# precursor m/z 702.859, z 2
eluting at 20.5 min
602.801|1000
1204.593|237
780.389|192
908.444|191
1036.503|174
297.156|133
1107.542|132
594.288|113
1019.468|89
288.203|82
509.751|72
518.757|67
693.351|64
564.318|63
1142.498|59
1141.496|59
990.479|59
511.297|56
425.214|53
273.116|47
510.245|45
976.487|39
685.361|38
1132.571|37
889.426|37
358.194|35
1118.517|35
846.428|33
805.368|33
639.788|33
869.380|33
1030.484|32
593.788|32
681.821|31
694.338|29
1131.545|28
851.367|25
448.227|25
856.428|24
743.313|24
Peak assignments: 288.20 y2, 564.32 y4, 693.35 y5, 780.39 y6, 908.44 y7, 1036.50 y8, 518.76 y8^2, 1107.54 y9, 1204.59 y10, 602.80 y10^2, 509.75 y8-H2O^2, 510.25 y8-NH3^2, 594.29 y10-NH3^2, 297.16 internal-PAQ, 425.21 internal-PAQQ
Top hit: SLPAQQSEFELR, 99%
Mods: none
Elemental formula: C61H97N17O21
Intensity explained: 73%
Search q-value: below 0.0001
Precursor neutral mass: 1403.703 Da

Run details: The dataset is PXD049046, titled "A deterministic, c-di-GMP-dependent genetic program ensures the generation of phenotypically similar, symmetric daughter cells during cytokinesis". Sample: Myxococcus xanthus. The sample: material: cells; treatment: biotin 100 µM and cephalexin 35 µg/ml; time: 4 h; medium: 1% CTT liquid medium; extract: streptavidin enrichment of biotinylated proteins, on-bead tryptic digest. Proteolysis was carried out with trypsin. Setup: Orbitrap Exploris 480, HCD.